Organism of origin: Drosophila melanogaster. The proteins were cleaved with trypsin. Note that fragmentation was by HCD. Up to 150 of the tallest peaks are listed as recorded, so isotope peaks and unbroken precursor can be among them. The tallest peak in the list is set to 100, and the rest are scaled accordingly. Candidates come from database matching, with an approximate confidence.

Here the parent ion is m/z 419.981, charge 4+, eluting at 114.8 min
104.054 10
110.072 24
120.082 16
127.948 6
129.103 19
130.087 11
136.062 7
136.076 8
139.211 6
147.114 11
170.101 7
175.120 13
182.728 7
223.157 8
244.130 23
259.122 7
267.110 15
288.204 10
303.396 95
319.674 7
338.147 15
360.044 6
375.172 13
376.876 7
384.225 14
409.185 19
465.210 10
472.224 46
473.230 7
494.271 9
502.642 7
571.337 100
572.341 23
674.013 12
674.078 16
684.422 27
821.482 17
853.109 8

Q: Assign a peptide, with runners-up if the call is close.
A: KDPMIAAEHIPWLR (99%)

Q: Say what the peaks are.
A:
y1 175.12
y2 288.20
y4 571.34
y5 684.42
y6 821.48
b2 244.13
b4 472.22
b6-H2O²⁺ 319.67
EH internal 267.11
AEH internal 338.15
AAEH internal 409.19
imm M 104.05
imm H 110.07
b4 isotope 473.23
y4 isotope 572.34

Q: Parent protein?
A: SD22712p (CG5377, Q8MRU8), residues 227 to 240; it is shared, with other genes numbering 1.